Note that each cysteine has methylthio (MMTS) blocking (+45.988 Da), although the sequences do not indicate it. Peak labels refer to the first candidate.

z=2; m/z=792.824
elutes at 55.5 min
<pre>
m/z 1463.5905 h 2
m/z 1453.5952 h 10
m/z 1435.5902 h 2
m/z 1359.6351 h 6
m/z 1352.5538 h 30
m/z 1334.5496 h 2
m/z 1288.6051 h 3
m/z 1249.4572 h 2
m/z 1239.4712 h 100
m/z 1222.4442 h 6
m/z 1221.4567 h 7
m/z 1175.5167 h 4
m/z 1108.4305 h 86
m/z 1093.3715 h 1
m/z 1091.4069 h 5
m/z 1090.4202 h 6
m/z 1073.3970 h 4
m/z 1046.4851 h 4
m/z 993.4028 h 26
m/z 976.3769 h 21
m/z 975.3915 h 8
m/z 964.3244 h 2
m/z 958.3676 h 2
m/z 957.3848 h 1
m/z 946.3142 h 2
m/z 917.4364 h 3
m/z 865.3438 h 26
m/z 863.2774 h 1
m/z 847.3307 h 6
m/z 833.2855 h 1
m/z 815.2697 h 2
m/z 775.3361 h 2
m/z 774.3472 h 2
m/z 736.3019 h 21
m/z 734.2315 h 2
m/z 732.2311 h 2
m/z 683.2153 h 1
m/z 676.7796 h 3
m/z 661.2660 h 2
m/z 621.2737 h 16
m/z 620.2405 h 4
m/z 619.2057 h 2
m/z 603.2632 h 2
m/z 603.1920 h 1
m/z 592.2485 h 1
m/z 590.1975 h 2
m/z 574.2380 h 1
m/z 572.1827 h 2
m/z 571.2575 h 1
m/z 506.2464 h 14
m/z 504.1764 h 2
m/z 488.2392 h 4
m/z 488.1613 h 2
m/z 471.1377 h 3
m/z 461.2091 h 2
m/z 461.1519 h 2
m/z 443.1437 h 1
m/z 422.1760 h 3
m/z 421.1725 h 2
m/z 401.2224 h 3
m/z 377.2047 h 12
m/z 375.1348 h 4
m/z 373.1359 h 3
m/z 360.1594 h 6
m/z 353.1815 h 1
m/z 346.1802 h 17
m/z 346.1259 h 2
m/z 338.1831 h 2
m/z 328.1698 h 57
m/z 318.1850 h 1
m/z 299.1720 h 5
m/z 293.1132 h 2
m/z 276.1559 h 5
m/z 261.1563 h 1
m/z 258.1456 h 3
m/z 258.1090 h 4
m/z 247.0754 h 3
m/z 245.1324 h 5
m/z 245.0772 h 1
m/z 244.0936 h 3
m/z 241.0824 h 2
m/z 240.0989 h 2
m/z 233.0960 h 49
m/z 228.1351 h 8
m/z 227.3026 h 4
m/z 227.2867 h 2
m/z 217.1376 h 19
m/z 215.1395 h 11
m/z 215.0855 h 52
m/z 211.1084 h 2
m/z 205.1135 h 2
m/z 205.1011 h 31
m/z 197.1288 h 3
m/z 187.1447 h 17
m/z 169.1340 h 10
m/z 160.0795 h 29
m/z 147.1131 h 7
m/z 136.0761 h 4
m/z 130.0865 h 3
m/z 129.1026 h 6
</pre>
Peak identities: 147.1131 y1 +K; 276.1559 y2 +E; 377.2047 y3 +T; 506.2464 y4 +E; 621.2737 y5 +D; 736.3019 y6 +D; 865.3438 y7 +E; 993.4028 y8 +Q; 1108.4305 y9 +D; 1239.4712 y10 +M; 620.2405 y10^2; 1352.5538 y11 +I; 676.7796 y11^2; 1453.5952 y12 +T; 233.0960 b2 +MT; 346.1802 b3 +I; 592.2485 b5 +MD; 129.1026 y1-H2O; 130.0865 y1-NH3; 258.1456 y2-H2O; 488.2392 y4-H2O; 603.2632 y5-H2O; 847.3307 y7-H2O; 975.3915 y8-H2O; 976.3769 y8-NH3; 1090.4202 y9-H2O; 1091.4069 y9-NH3; 1221.4567 y10-H2O; 1222.4442 y10-NH3; 1334.5496 y11-H2O; 1435.5902 y12-H2O; 215.0855 b2-H2O; 328.1698 b3-H2O; 574.2380 b5-H2O; 205.1011 a2; 318.1850 a3; 187.1447 int(TI-CO); 197.1288 int(TI-H2O); 215.1395 int(TI); 217.1376 int(IM-CO); 240.0989 int(QE-H2O); 244.0936 int(DQ); 245.0772 int(ED); 245.1324 int(IM); 247.0754 int(MD); 258.1090 int(QE); 346.1259 int(DET); 360.1594 int(IMD); 373.1359 int(DQE); 375.1348 int(MDQ); 461.1519 int(DDET); 461.2091 int(TIMD); 488.1613 int(DQED); 504.1764 int(MDQE)
Peptide call: MTIMDQEDDETEK (0.99)
PTMs: none; Elemental formula: C62H101N15O29S2; Explained intensity: 84%; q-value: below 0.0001; Order taken from the database: none

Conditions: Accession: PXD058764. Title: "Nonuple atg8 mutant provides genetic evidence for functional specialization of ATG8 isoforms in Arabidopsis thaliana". This one is from Arabidopsis thaliana. The sample: strain: Col-0; material: seedlings, 7-day-old; extract: streptavidin pull-down of biotinylated proteins, on-bead trypsin digest. The proteins were cleaved with trypsin. The instrument in this experiment was Orbitrap Exploris 480; ions were fragmented by HCD.